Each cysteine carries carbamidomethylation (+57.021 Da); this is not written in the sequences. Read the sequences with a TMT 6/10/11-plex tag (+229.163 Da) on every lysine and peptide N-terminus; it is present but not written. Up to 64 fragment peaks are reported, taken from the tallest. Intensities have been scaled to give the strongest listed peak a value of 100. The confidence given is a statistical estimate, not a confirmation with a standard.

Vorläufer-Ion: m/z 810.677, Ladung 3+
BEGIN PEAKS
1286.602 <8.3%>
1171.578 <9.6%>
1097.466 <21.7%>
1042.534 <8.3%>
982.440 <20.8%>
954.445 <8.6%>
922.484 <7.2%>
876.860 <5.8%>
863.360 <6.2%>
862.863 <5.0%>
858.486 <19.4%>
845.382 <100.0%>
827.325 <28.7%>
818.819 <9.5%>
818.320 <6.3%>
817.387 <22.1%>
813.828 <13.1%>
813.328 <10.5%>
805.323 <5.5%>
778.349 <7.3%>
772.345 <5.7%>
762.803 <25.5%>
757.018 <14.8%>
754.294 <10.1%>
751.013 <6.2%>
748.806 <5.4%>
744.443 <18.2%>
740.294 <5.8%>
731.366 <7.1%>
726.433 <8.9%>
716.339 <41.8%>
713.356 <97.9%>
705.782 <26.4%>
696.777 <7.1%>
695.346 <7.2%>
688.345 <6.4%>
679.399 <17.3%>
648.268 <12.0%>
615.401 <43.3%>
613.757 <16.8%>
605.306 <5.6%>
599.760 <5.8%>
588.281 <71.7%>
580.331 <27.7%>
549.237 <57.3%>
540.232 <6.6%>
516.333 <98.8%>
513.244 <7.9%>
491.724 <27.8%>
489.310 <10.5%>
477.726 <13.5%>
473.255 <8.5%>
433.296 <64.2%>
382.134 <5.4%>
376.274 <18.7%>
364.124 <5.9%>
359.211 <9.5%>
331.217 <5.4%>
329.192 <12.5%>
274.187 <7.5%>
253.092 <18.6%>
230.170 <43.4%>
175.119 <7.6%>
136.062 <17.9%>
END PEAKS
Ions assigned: 376.27 [y1], 433.30 [y2], 580.33 [y3], 679.40 [y4], 922.48 [y6], 359.21 [b1], 473.26 [b2], 588.28 [b3], 716.34 [b4], 845.38 [b5], 982.44 [b6], 491.72 [b6^2], 1097.47 [b7], 549.24 [b7^2], 613.76 [b8^2], 516.33 [y3-64], 615.40 [y4-64], 744.44 [y5-64], 858.49 [y6-64], 540.23 [b7-18^2], 648.27 [b9-98^2], 705.78 [b10-98^2], 762.80 [b11-98^2], 827.33 [b12-98^2], 876.86 [b13-98^2], 331.22 [a1], 688.35 [a4], 817.39 [a5], 954.45 [a6], 253.09 [int HD], 364.12 [int EHD-18], 382.13 [int EHD], 230.17 [intact tag]
What it could be:
#1 ENDQEHDES[+79.9663]DNEVM[+15.9949]GK 0.99
Theoretical neutral mass: 2429.0096 Da; Bond coverage: 13 of 15; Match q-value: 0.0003; Protein match: Oxysterol-binding protein-related protein 8 (OSBPL8, Q9BZF1); Position in protein: 334-349; Species: Homo sapiens; Measured neutral mass: 2429.009 Da

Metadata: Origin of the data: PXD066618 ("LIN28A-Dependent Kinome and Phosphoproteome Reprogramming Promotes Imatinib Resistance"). Origin (species): Homo sapiens. Digestion protease: trypsin. For these measurements the instrument was Q Exactive Plus and fragmentation was done by HCD.